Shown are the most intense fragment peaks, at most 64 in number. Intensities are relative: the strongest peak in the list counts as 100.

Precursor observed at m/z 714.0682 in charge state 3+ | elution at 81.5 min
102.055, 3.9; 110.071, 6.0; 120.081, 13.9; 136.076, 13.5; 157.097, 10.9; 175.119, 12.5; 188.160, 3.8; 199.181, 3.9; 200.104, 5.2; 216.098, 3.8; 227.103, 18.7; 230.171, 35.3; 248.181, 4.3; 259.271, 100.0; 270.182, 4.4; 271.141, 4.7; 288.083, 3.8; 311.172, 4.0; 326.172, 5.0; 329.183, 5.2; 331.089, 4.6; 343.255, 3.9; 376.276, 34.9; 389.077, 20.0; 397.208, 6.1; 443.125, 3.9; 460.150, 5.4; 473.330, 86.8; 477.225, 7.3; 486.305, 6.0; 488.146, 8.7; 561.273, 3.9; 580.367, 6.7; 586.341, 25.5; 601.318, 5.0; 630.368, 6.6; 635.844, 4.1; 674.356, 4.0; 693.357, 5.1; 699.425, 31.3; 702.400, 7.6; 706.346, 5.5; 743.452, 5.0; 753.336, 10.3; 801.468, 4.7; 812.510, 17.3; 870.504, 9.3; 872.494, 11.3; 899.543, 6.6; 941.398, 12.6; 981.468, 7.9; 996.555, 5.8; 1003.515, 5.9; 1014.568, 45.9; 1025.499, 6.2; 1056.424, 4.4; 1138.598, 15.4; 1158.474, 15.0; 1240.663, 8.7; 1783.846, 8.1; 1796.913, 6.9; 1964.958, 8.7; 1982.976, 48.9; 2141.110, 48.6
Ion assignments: y1 +K[TMT6plex] (376.276) | y2 +P (473.330) | y4 +ND (702.400) | y5 +V (801.468) | b1 +[TMT6plex]-L (343.255) | b3 +NE (586.341) | b4 +L (699.425) | b5 +L (812.510) | b6 +S (899.543) | b7 +D (1014.568) | b9 +PE (1240.663) | b7-18 (996.555) | int. PEV (326.172) | immonium E (102.055) | whole tag (230.171)
Best match: [TMT6plex]-LNELLSDPEVVNDPK[TMT6plex] (prob. 99%)
PTMs: a TMT 6/10/11-plex tag on the N-terminus and a TMT 6/10/11-plex tag on K15 | Precursor error: -0.1 ppm | Cleavages seen: 11 of 14 | Protein match: Peptide chain release factor 1 (prfA, P45872) | Taxon: Bacillus subtilis | Order taken from the database: N2-E3, P8-E9, N12-D13

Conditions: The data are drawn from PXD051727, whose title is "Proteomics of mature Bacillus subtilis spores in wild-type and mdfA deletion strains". Sampled organism(s): Bacillus subtilis PY79. Conditions of this sample: strain: PY79; material: mature spores; extract: high pH reversed-phase peptide fraction; fraction: 2. The digesting enzyme was trypsin. Instrument of acquisition: Orbitrap Fusion.